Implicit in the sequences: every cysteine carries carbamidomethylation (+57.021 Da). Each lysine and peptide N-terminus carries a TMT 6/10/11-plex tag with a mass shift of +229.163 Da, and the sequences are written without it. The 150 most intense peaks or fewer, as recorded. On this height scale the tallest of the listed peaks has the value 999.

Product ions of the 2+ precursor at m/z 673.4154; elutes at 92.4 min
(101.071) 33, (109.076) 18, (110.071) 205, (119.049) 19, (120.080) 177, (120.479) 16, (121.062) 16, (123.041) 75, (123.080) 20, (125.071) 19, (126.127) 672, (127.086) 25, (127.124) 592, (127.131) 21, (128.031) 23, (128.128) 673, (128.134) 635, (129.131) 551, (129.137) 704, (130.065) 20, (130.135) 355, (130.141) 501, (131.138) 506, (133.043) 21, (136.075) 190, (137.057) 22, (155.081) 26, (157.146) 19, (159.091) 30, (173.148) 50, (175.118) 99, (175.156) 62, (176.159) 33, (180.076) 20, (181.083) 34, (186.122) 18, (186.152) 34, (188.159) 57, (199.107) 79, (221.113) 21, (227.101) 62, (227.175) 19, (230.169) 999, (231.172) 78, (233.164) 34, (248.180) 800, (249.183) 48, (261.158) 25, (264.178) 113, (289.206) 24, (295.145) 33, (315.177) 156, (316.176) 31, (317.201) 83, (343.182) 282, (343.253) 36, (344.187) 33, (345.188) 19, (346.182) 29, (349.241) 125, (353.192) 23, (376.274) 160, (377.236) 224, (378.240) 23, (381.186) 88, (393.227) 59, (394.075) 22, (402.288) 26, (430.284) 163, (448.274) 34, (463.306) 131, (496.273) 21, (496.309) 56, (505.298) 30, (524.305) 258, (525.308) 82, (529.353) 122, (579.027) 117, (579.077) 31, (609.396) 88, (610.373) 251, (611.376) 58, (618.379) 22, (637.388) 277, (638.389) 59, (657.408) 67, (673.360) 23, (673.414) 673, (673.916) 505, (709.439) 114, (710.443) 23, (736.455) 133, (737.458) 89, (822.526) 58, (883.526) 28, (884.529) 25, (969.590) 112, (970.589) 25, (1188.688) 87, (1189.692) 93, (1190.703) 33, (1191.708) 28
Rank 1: FFLVFSK 99%
Mods: only the fixed ones
Calculated mass: 1344.8211 Da
Mass error: -3.6 ppm
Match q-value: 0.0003
Measured neutral mass: 1344.816 Da
Residues whose order the peaks leave open: none
Fragment assignments: y1 = 376.274, y2 = 463.306, y3 = 610.373, y4 = 709.439, y5 = 822.526, y6 = 969.590, b1 = 377.236, b2 = 524.305, b3 = 637.388, b4 = 736.455, b5 = 883.526, a1 = 349.241, a2 = 496.309, a3 = 609.396, parent 2+ = 673.414, imm(F) = 120.080, tag ion = 230.169, reporter = 126.127, reporter = 127.124, reporter = 127.131, reporter = 128.128, reporter = 128.134, reporter = 129.131, reporter = 129.137, reporter = 130.135, reporter = 130.141, reporter = 131.138, tag ion iso1 = 231.172, b1 iso1 = 378.240, b2 iso1 = 525.308, y3 iso1 = 611.376, b3 iso1 = 638.389, parent 2+ iso1 = 673.916, y4 iso1 = 710.443, b4 iso1 = 737.458, b5 iso1 = 884.529, y6 iso1 = 970.589

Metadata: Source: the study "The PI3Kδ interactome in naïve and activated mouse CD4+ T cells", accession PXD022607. The sample originates from Mus musculus. The sample: material: CD4+ T cell blasts; extract: streptavidin affinity purification; mixed: p110δ-AviTag vs control pull-down, unstimulated vs TCR-stimulated. Digestion protease: trypsin. The peptide ions were fragmented by HCD; the mass spectrometer was Q Exactive Plus.